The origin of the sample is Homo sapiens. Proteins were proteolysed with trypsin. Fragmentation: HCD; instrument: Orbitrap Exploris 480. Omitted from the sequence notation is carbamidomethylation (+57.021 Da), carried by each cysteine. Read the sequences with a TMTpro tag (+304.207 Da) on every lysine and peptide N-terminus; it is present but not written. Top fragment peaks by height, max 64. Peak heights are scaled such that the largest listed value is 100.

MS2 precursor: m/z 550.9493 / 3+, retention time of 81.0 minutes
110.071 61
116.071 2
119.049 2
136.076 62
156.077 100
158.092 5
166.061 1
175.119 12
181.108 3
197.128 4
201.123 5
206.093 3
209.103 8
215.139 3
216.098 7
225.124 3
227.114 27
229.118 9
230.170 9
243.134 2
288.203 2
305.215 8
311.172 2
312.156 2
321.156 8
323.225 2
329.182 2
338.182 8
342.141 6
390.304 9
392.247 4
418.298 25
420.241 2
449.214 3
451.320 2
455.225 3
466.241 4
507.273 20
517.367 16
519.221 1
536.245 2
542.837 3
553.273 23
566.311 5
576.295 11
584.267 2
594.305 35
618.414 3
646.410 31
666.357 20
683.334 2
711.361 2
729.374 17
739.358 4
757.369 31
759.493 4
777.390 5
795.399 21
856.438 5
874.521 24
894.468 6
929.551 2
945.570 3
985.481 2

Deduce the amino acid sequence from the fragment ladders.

The precursor's neutral mass is 1649.826 Da, given m/z 550.9493 and charge 3+.

We read the y series from the C-terminus, starting from water plus a proton (19.018):
y1 175.119: +156.101 = R
y2 338.182: +163.063 = Y
y3 466.241: +128.059 = Q
y4 553.273: +87.032 = S
y5 666.357: +113.084 = L/I
y6 795.399: +129.042 = E
y7 894.468: +99.069 = V
MH+ minus the last y ion: 756.37 = an open gap

The b ions, taken from the N-terminus, build up from a proton (1.007):
b1 392.247: +391.240 = S with the terminal +304.21
b2 507.273: +115.026 = D
b3 594.305: +87.032 = S
b4 757.369: +163.064 = Y
b5 856.438: +99.069 = V
b6 985.481: +129.043 = E

Matched to SDSYVELSQYR, 1649.822 Da calc. Telling L from I takes more than these masses.

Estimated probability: 99%
Interpreted peaks:
* 136.076 = Y immonium
* 158.092 = y1-NH3
* 175.119 = y1
* 201.123 = internal LS
* 215.139 = internal EL-CO
* 216.098 = internal SQ
* 225.124 = internal EL-H2O
* 229.118 = internal VE
* 243.134 = internal EL
* 305.215 = whole tag
* 311.172 = internal LSQ-H2O
* 321.156 = y2-NH3
* 329.182 = internal LSQ
* 338.182 = y2
* 392.247 = b1
* 449.214 = y3-NH3
* 466.241 = y3
* 507.273 = b2
* 536.245 = y4-NH3
* 553.273 = y4
* 566.311 = a3
* 576.295 = b3-H2O
* 594.305 = b3
* 666.357 = y5
* 729.374 = a4
* 739.358 = b4-H2O
* 757.369 = b4
* 777.390 = y6-H2O
* 795.399 = y6
* 856.438 = b5
* 894.468 = y7
* 985.481 = b6